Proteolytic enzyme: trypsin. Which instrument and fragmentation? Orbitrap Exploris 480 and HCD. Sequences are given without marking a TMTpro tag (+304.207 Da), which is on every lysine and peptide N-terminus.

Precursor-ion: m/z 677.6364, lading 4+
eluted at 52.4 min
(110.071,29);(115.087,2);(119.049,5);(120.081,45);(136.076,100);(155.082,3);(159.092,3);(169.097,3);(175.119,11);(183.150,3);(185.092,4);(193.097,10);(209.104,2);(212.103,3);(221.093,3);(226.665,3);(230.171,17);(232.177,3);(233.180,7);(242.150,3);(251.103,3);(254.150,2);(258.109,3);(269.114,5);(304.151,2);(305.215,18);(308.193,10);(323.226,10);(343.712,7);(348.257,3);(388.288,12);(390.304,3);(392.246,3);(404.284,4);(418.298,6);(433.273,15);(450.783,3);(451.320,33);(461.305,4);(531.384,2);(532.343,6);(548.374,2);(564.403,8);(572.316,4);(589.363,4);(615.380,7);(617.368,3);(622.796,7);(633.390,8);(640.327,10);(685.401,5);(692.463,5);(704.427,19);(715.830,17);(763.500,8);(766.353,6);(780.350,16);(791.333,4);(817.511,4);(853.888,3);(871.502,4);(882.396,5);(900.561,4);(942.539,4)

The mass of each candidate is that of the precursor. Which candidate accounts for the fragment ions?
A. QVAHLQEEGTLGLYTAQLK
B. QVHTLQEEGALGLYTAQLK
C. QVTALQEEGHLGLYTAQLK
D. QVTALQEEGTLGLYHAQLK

Answer: D, QVTALQEEGTLGLYHAQLK. The counts of b and y ions that match are 6 for A, 6 for B, 9 for C and 12 for D.

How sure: 99%
Labelled peaks:
110.07,imm(H)
136.08,imm(Y)
209.10,internal HA
242.15,internal LQ
258.11,internal QE
305.22,whole tag
433.27,b1+
450.78,y5++
451.32,y1+
532.34,b2+
564.40,y2+
615.38,b3-H2O+
617.37,y8++
633.39,b3+
692.46,y3+
704.43,b4+
763.50,y4+
817.51,b5+
900.56,y5+